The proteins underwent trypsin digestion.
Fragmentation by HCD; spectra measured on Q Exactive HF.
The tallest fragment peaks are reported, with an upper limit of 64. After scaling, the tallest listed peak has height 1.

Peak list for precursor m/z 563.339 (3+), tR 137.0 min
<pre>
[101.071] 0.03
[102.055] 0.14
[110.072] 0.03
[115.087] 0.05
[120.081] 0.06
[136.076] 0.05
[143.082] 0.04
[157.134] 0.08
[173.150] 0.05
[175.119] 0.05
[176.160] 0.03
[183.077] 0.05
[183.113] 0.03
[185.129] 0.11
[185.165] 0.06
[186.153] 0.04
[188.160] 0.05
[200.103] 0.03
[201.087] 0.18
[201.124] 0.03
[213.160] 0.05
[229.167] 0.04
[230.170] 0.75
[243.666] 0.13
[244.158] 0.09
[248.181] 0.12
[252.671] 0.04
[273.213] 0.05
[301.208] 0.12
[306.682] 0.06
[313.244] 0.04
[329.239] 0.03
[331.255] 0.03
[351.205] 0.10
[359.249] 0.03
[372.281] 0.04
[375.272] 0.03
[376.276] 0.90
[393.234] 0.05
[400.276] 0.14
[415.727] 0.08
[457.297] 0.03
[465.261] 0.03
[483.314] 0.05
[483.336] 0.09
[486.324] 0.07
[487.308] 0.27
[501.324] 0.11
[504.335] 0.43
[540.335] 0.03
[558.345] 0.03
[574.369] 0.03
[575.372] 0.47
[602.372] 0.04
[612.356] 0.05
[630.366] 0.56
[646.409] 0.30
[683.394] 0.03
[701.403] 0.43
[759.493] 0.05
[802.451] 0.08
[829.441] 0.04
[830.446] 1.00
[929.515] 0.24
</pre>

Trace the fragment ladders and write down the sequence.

The precursor m/z of 563.339 at charge 3+ translates to a neutral mass of 1686.995 Da.

Series: y; read from: C-terminus; start: water plus a proton (19.018):
y1 376.276: +357.258 = K(+229.16)
y2 504.335: +128.059 = Q
y3 575.372: +71.037 = A
y4 646.409: +71.037 = A
y5 759.493: +113.084 = L/I
End of the y ladder to MH+: 928.51 = a stretch that the mass alone does not identify

From a start of one proton (1.007), the b ions read from the N-terminal end:
b1 301.208: +300.201 = A with the terminal +229.16
b2 400.276: +99.068 = V
b3 501.324: +101.048 = T
b4 630.366: +129.042 = E
b5 701.403: +71.037 = A
b6 830.446: +129.043 = E
b7 929.515: +99.069 = V

We match the spectrum to (+229.16)-AVTEAEVLAAQK(+229.16), calculated mass 1686.992 Da. The ladders do not distinguish L from I.

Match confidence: 99%
Fragment annotation: 101.071 is Imm-Q; 102.055 is Imm-E; 115.087 is int(AA-CO); 143.082 is int(AA); 157.134 is int(LA-CO); 183.077 is int(EA-H2O); 183.113 is int(VT-H2O); 185.129 is int(LA); 185.165 is int(VL-CO); 200.103 is int(AQ); 201.087 is int(EA); 201.124 is int(VT); 213.160 is int(VL); 230.170 is tag ion; 244.158 is y2-NH3(2+); 252.671 is y2(2+); 273.213 is a1; 301.208 is b1; 359.249 is y1-NH3; 372.281 is a2; 376.276 is y1; 400.276 is b2; 483.314 is b3-H2O; 486.324 is y2-H2O; 487.308 is y2-NH3; 501.324 is b3; 504.335 is y2; 558.345 is y3-NH3; 575.372 is y3; 602.372 is a4; 612.356 is b4-H2O; 630.366 is b4; 646.409 is y4; 683.394 is b5-H2O; 701.403 is b5; 759.493 is y5; 802.451 is a6; 830.446 is b6; 929.515 is b7